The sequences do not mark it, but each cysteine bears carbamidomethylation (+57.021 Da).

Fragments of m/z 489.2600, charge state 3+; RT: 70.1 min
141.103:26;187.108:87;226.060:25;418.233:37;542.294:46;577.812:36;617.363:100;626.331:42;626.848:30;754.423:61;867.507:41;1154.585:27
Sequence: DVPASELHELLSR 0.99
Elemental formula: C63H104N18O22
Precursor mass error: +0.6 ppm
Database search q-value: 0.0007
Protein match: Serine/threonine-protein phosphatase 2A 56 kDa regulatory subunit beta isoform (Ppp2r5b, Q80W83)
Location: 67-79
Species: Rattus norvegicus
Measured neutral mass: 1464.758 Da
Fragment annotation:
141.103:26 n/a;187.108:87 a2;226.060:25 n/a;418.233:37 n/a;542.294:46 y9²⁺;577.812:36 y10²⁺;617.363:100 y5;626.331:42 n/a;626.848:30 n/a;754.423:61 y6;867.507:41 y7;1154.585:27 n/a

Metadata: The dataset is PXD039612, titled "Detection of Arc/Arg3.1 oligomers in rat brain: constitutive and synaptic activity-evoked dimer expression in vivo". organism=Rattus norvegicus. The study asks whether Arc/Arg3.1 forms oligomers in mammalian brain, using in situ crosslinking, Arc immunoprecipitation and SDS-PAGE. Gel bands matching Arc monomer, dimer or oligomer sizes were excised and analysed by LC-MS/MS to confirm Arc in them. Dentate gyrus tissue after LTP induction in rats was compared with contralateral control tissue by immunoblotting. Peptides were generated by digestion with trypsin. Run on Orbitrap Exploris 480, fragmented with HCD.